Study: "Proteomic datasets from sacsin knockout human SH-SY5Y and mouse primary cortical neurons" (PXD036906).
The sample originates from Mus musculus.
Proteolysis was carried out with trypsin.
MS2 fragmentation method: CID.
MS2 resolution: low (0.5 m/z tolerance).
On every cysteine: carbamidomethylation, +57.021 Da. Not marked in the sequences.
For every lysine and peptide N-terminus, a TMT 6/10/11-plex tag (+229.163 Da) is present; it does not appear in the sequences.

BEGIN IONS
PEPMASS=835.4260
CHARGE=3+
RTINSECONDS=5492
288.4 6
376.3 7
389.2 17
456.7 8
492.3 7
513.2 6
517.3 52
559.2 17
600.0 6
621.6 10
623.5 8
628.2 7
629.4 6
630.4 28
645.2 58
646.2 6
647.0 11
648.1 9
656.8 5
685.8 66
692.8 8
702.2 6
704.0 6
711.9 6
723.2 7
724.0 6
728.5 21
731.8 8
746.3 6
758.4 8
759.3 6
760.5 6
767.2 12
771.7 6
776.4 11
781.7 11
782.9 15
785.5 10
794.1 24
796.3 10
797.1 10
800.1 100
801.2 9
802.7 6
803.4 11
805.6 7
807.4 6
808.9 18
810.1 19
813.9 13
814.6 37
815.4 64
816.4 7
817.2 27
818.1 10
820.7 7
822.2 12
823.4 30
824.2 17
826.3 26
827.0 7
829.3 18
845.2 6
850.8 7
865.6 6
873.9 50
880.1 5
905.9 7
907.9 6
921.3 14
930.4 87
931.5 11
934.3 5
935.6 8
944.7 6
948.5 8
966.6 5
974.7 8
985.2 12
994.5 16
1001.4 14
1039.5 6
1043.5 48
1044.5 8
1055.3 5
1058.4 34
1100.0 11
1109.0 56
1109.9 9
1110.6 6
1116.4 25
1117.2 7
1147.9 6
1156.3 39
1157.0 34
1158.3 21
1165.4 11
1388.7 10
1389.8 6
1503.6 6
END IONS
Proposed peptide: LQEQTTLDTEDGEGLQQTLR
Reliability: high
Alternative assignments: none close
Formula: C101[13C]4H175N28[15N]O41 | Theoretical neutral mass: 2503.2605 Da | Precursor error: -1.7 ppm | Matched intensity: 49% | Backbone bonds with an ion: 11 of 19 | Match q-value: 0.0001 | From protein: Rootletin (Crocc, Q8CJ40) | Species: Mus musculus | Neutral mass: 2503.256 Da | Order taken from the database: L1-L7, D8-T9, G12-E13
What each peak is: {"389.2": "y3+", "517.3": "y4+", "559.2": "y10++", "623.5": "y11++", "628.2": "y5-NH3+", "630.4": "b9++", "645.2": "y5+", "646.2": "y5+ 13C", "685.8": "b10-H2O++", "731.8": "y13++", "758.4": "y6+", "815.4": "y7+", "816.4": "y7+ 13C", "829.3": "b5+ or y15-H2O++", "873.9": "b14++", "921.3": "b15-H2O++", "930.4": "b6+ or b15++", "994.5": "b16++", "1001.4": "y9+", "1043.5": "b7+", "1044.5": "b7+ 13C", "1058.4": "b17++", "1100.0": "b18-H2O++", "1109.0": "b18++", "1116.4": "y10+", "1156.3": "b19-H2O++", "1165.4": "b19++", "1388.7": "b10+", "1389.8": "b10+ 13C", "1503.6": "b11+"}